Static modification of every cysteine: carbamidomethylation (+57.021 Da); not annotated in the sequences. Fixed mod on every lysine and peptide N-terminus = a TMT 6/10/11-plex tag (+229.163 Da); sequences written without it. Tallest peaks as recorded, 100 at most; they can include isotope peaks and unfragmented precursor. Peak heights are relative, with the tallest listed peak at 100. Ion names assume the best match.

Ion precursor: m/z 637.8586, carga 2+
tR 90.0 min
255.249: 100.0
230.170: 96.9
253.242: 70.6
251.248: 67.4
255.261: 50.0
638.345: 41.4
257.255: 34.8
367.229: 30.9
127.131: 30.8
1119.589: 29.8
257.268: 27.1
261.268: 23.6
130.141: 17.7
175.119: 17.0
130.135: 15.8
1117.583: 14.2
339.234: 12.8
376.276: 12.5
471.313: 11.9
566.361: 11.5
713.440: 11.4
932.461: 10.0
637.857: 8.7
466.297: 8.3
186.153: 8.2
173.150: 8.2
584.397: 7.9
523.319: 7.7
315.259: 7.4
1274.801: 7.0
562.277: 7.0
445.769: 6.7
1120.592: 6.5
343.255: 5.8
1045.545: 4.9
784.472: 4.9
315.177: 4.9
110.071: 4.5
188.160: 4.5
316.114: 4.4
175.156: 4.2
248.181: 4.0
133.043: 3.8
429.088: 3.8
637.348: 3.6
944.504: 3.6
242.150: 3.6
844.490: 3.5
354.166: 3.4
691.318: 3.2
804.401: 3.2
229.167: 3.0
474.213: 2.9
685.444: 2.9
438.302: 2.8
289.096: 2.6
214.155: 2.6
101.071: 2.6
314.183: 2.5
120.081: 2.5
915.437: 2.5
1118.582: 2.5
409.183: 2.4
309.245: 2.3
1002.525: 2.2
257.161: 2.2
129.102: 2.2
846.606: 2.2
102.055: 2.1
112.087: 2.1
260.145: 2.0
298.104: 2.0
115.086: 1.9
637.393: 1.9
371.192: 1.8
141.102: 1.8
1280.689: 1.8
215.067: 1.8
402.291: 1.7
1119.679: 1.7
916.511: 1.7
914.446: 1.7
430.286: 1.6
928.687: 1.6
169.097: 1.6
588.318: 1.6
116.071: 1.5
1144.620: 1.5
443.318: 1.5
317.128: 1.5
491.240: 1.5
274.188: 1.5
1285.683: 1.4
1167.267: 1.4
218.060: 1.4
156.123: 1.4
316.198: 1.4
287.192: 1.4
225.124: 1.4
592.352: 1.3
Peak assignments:
175.119 y1
274.188 y2
491.240 y4
562.277 y5
691.318 y6
804.401 y7
932.461 y8
343.255 b1
471.313 b2
584.397 b3
713.440 b4
784.472 b5
944.504 b6
257.161 y2-NH3
314.183 y3-NH3
474.213 y4-NH3
914.446 y8-H2O
915.437 y8-NH3
315.259 a1
443.318 a2
685.444 a4
916.511 a6
637.857 parent²⁺
101.071 immonium Q
102.055 immonium E
112.087 immonium R-NH3
133.043 immonium C(cam)
230.170 tag ion
127.131 reporter
130.135 reporter
130.141 reporter
Putative peptide: IQLEACGVR
ID confidence: 90%
Modified residues: only the fixed ones
Mass error: +0.9 ppm
Cleavages seen: 8 of 8
Protein: Golgi phosphoprotein 3b (A0A3Q2G7Y7)
Protein positions: 99-107
Protein's organism: Cyprinodon variegatus
Observed mass: 1273.703 Da
Order not fixed by the main ion series: none

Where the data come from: Species of origin: Cyprinodon variegatus. Recorded for this sample: run type: fraction series; material: liver; sex: male; TMT mix: 5 ethinyl estradiol 100 ng/L pools and 5 solvent control (DMSO) pools; time: 7 days exposure. Protein cleavage by trypsin. Spectrometer: LTQ Orbitrap Elite.